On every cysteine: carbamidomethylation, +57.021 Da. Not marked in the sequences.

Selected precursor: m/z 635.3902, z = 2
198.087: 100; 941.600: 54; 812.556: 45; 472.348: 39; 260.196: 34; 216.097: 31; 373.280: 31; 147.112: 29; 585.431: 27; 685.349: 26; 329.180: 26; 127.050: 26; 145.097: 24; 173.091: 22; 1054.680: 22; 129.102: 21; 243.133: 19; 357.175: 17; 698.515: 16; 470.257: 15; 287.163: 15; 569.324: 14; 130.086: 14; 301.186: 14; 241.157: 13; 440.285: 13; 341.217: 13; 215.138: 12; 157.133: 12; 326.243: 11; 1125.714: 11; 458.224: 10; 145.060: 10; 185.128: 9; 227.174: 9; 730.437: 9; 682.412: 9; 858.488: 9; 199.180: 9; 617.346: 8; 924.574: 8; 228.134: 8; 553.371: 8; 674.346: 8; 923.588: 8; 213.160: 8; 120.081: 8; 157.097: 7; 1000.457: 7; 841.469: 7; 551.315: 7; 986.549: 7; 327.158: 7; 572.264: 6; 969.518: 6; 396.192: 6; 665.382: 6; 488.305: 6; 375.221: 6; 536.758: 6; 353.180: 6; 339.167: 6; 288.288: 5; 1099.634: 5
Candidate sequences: {"(+43.01)-TALENLIVLLK": 0.99}
Formula: C58H104N14O17
Theoretical neutral mass: 1268.7704 Da
Precursor mass error: -3.6 ppm
Cleavages seen: 10 of 10
From protein: E3 ubiquitin-protein ligase HECTD1 (HECTD1, Q9ULT8)
Position in protein: 891-901
Species: Homo sapiens
Measured neutral mass: 1268.766 Da
Residues whose order the peaks leave open: none
Fragment matches:
* 198.087 = b2-18
* 941.600 = y8
* 812.556 = y7
* 472.348 = y4
* 260.196 = y2
* 216.097 = b2
* 373.280 = y3
* 147.112 = y1
* 585.431 = y5
* 685.349 = b6
* 329.180 = b3
* 1054.680 = y9
* 129.102 = y1-18
* 243.133 = int LE
* 357.175 = int LEN
* 698.515 = y6
* 470.257 = int LENL
* 130.086 = y1-17
* 301.186 = a3
* 440.285 = int NLIV
* 341.217 = int NLI
* 215.138 = int LE-28
* 157.133 = int AL-28
* 326.243 = int LIV
* 1125.714 = y10
* 458.224 = b4
* 145.060 = b1
* 185.128 = int AL
* 227.174 = int LI
* 199.180 = int LI-28
* 924.574 = y8-17
* 228.134 = int NL
* 923.588 = y8-18
* 213.160 = int IV
* 572.264 = b5
* 339.167 = int LEN-18

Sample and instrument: The sample was obtained from Homo sapiens. Sample details: run type: fraction series; strain: HEK293; material: cells; dose: 1 mg peptide; fraction: 01. Cleavage enzyme: trypsin. The peptide ions were fragmented by HCD.